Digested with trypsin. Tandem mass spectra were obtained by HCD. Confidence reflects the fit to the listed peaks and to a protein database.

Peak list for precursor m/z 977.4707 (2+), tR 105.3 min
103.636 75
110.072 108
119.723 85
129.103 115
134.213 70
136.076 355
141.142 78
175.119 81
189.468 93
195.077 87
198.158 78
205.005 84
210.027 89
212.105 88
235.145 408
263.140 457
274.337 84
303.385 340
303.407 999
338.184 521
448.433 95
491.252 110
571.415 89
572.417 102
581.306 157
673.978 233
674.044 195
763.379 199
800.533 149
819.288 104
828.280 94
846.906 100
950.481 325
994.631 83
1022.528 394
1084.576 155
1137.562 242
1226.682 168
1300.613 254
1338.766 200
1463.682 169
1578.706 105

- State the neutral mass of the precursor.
  Multiplying (m/z − 1.00728) by 2 gives a neutral mass of 1952.927 Da.

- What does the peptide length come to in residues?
  The peptide is 16 residues long.

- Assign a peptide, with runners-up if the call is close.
  YVIDYYDGGLVDKDYR
Probability correct: 99%

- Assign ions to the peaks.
  338.184: y2, 263.140: b2, 235.145: a2, 1022.528: y9, 136.076: imm(Y), 1300.613: y11, 1137.562: y10, 1463.682: y12, 581.306: y4, 491.252: b4, 1578.706: y13, 175.119: y1

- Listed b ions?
  b2 and b4.